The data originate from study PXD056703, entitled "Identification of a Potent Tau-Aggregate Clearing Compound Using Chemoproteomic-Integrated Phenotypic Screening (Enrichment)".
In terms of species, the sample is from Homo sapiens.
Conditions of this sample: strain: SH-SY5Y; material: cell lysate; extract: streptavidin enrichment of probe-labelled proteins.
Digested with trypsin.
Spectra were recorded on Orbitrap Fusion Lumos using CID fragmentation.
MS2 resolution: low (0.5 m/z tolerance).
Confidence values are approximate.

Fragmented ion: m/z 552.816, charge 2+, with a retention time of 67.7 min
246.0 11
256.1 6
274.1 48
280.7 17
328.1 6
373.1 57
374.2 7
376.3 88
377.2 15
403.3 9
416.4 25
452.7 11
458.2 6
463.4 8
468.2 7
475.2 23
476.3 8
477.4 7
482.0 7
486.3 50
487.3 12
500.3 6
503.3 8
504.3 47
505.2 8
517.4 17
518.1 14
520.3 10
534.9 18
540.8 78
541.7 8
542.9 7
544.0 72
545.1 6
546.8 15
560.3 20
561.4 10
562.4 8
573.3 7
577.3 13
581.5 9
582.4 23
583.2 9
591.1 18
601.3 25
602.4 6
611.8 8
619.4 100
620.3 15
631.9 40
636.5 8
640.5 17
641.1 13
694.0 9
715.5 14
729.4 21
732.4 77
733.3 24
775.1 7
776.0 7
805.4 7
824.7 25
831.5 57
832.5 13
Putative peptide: SWVIDQK(+229.16) (high)
Mods: a TMT 6/10/11-plex tag on K7
Monoisotopic mass: 1103.6178 Da
Explained intensity: 58%
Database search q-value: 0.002
Protein match: Obg-like ATPase 1 (OLA1, Q9NTK5)
Organism: Homo sapiens
Precursor neutral mass: 1103.617 Da
Fragment ions: 619.4: y3; 376.3: y1; 732.4: y4; 544.0: parent-H2O++; 373.1: b3; 831.5: y5; 486.3: b4; 274.1: b2; 504.3: y2; 416.4: y5++; 601.3: b5; 733.3: y4 isotope; 729.4: b6; 377.2: y1 isotope; 620.3: y3 isotope; 832.5: y5 isotope; 246.0: a2; 505.2: y2 isotope; 374.2: b3 isotope; 468.2: b4-H2O; 573.3: a5; 256.1: b2-H2O; 500.3: y6-H2O++